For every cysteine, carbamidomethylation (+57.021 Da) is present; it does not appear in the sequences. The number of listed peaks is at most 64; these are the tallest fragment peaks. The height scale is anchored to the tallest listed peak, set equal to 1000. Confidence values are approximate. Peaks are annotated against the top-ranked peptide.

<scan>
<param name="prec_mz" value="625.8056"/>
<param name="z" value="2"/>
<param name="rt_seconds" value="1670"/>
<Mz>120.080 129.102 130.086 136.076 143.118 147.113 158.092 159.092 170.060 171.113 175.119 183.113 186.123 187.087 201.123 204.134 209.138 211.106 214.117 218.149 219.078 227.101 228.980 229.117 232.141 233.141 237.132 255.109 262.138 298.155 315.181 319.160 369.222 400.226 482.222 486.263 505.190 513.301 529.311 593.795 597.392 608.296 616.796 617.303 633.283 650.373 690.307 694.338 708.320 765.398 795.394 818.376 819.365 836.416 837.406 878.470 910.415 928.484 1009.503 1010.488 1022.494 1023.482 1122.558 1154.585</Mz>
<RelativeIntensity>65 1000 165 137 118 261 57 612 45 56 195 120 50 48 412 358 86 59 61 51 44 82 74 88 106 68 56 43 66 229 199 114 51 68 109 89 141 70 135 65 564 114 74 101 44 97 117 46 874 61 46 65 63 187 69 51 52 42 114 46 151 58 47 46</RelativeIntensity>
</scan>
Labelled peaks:
ion	m/z
y1+	147.113
y2+	204.134
y3+	319.160
y4+	482.222
y6+	708.320
y7+	836.416
y8+	1022.494
b2+	229.117
y1-H2O+	129.102
y1-NH3+	130.086
y2-H2O+	186.123
y6-H2O+	690.307
b2-H2O+	211.106
a2+	201.123
parent-H2O++	616.796
internal-PE	227.101
internal-WK	315.181
internal-PEYD	505.190
immonium Y	136.076
immonium W	159.092
parent-H2O++ iso1	617.303
Top hit: EVWKPEYDGK [0.99]
Calculated monoisotopic mass: 1249.5979 Da; Intensity explained: 59%; Bond coverage: 7 of 9; Stretches of unproven order: E1-V2, P5-E6

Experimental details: Experimental condition: organism: Metallosphaera javensis; material: whole cells; treatment: none (host monoculture). Digested with trypsin. The measurements used Orbitrap Exploris 480 as the mass spectrometer and HCD for fragmentation.